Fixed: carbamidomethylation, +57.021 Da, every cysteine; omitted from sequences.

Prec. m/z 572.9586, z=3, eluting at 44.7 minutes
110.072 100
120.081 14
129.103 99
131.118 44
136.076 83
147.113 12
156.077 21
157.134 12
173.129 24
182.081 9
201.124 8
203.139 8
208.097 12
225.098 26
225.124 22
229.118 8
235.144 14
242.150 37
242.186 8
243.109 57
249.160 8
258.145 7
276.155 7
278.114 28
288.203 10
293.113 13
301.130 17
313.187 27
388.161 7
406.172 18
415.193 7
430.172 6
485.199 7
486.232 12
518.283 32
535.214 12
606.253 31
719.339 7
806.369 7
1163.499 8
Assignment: LQALKDGGGASLAEYHS
Probability: 99%
Modifications: none
Elemental formula: C74H117N21O26
Intensity explained: 58%
Bonds covered: 9 of 16
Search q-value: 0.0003
From protein: Apolipoprotein A-I (APOA1, A0A9L0RR06)
Location: 186-202
Protein's organism: Equus caballus
Residues whose order the peaks leave open: L1-Q2, L4-K5, D6-A10, H16-S17
Fragment annotation: 243.11 = y2; 406.17 = y3; 535.21 = y4; 606.25 = y5; 719.34 = y6; 806.37 = y7; 1163.50 = y12; 242.15 = b2; 313.19 = b3; 225.10 = y2-H2O; 388.16 = y3-H2O; 225.12 = b2-NH3; 173.13 = int. SL-CO; 201.12 = int. SL; 242.19 = int. LK; 293.11 = int. EY; 301.13 = int. YH; 430.17 = int. EYH; 110.07 = immonium H; 136.08 = immonium Y

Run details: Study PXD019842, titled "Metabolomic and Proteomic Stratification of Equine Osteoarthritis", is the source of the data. The sample was prepared from Equus caballus. Proteolytic enzyme: trypsin. The measurements were made on Q Exactive.